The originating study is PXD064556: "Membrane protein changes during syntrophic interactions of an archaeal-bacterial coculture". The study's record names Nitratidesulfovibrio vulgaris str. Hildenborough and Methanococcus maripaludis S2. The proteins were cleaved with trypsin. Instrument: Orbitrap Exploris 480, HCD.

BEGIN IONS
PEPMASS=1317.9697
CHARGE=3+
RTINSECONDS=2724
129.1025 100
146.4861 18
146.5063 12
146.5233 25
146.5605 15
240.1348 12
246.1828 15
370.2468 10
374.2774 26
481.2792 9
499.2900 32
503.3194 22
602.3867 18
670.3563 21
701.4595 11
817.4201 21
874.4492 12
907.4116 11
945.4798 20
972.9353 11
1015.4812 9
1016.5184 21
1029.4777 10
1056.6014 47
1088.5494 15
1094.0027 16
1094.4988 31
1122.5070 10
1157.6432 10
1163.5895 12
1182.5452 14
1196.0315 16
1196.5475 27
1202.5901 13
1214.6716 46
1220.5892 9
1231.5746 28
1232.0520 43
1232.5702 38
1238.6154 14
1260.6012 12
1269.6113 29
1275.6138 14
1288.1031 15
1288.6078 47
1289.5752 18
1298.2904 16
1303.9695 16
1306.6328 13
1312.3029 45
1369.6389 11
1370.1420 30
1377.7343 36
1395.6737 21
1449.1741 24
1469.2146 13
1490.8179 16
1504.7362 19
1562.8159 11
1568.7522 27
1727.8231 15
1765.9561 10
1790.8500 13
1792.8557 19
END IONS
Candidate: AGLKEGNFGAAFGNVDENMLEGFALYGTPEEVVEKVK with a sodium ion in place of a proton (+21.982 Da); the site is not settled (0.90)
Measured neutral mass: 3950.887 Da
Peak annotations: y2 (246.18); y3 (374.28); y4 (503.32); y5 (602.39); y6 (701.46); y9 (1056.60); y10 (1157.64); y11 (1214.67); y12 (1377.73); y13 (1490.82); y16 (1765.96); y21++ (1202.59); b4 (370.25); b5 (499.29); b7 (670.36); b8 (817.42); b9 (874.45); b10 (945.48); b11 (1016.52); b12 (1163.59); b18++ (907.41); b19++ (972.94); b20++ (1029.48); b21++ (1094.00); b22++ (1122.51); b23++ (1196.03); b24++ (1231.57); b25++ (1288.10); b26++ (1369.64); y1-H2O (129.10); b5-H2O (481.28); prec-NH3+++ (1312.30); b21++ isotope (1094.50); b26++ isotope (1370.14)